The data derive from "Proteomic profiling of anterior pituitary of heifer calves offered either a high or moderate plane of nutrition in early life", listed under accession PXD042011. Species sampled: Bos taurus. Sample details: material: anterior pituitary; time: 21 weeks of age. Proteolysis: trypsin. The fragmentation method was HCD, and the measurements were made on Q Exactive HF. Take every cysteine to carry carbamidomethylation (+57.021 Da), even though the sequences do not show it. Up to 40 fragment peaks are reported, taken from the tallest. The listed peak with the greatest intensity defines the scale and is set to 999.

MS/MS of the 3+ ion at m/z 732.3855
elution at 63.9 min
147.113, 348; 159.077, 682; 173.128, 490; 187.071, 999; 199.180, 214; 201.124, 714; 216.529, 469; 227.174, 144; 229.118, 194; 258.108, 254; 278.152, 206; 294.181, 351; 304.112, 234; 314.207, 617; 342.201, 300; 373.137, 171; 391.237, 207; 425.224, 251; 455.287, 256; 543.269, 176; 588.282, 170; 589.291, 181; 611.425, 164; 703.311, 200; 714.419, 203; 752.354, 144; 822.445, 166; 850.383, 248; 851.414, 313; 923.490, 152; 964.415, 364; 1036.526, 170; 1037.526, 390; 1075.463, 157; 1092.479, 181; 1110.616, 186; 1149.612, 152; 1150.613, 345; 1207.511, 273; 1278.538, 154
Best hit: ITLRPVDDSLPHVQNFGMR (weak)
Annotation:
* 752.354 = y6
* 851.414 = y7
* 543.269 = y9^2
* 1110.616 = b10